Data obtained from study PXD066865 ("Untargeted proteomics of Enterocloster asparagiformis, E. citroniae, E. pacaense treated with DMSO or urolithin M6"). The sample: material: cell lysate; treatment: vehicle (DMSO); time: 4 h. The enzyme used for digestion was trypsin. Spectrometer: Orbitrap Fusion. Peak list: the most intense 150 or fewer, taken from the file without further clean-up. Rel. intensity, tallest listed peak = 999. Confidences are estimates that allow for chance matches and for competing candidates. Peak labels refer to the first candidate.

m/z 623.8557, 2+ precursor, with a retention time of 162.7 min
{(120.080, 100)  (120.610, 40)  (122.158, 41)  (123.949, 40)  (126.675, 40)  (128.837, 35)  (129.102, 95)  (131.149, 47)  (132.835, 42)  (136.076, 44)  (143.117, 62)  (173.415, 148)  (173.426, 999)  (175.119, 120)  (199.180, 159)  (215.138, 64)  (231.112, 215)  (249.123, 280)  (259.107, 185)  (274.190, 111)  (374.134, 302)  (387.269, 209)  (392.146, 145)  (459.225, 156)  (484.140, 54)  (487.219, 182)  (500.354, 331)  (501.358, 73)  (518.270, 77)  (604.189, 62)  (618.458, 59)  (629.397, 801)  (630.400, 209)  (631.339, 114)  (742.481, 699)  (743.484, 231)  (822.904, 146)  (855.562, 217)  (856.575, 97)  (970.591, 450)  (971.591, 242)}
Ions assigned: Imm-F = 120.080, y1 = 175.119, a2 = 249.123, b2-H2O = 259.107, y2 = 274.190, b3-H2O = 374.134, y3 = 387.269, b3 = 392.146, b4-H2O = 487.219, y4 = 500.354, y4 M+1 = 501.358, y5 = 629.397, y5 M+1 = 630.400, y6 = 742.481, y6 M+1 = 743.484, y7 = 855.562, y8 = 970.591, y8 M+1 = 971.591
Peptide: EFDLLELLVR
Reliability: very high, 99%
PTMs: none
Formula: C58H95N13O17
Calculated monoisotopic mass: 1245.6969 Da
Mass error: -0.0 ppm
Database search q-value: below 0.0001
Neutral mass: 1245.697 Da
Residues the ladder does not order: E1-F2